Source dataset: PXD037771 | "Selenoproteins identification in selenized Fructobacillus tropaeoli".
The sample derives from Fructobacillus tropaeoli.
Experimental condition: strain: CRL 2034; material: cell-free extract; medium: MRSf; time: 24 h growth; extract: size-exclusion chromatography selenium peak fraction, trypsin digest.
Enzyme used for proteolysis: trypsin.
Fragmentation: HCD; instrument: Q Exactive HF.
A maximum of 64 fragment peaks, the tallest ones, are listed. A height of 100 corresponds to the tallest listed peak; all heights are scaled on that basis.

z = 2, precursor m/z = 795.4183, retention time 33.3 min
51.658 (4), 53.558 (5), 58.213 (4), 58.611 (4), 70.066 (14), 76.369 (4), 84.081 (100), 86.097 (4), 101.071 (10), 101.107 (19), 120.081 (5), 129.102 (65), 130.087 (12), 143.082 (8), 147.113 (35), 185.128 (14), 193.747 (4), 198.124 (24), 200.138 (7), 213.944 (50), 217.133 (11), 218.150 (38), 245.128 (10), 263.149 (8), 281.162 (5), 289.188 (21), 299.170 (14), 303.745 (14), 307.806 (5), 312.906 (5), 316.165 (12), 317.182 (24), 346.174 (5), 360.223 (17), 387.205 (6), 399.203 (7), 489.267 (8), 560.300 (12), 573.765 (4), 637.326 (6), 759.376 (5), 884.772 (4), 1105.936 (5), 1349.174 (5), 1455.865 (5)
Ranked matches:
  KSTPFAAQQAAEAAAK: 0.90
Modified residues: none
Elemental formula: C69H112N20O23
Error: +0.7 ppm
Intensity explained: 70%
Cleavages seen: 7 of 15
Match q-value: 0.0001
Neutral mass: 1588.822 Da
Fragment annotation: 147.11 (y1), 218.15 (y2), 289.19 (y3), 360.22 (y4), 489.27 (y5), 560.30 (y6), 637.33 (y13(2+)), 317.18 (b3), 129.10 (y1-18), 130.09 (y1-17), 200.14 (y2-18), 198.12 (b2-18), 299.17 (b3-18), 101.11 (a1), 316.17 (int(PFA)), 346.17 (int(TPF)), 387.21 (int(PFAA)), 70.07 (Imm-P), 84.08 (Imm-K-17), 101.07 (Imm-Q), 120.08 (Imm-F)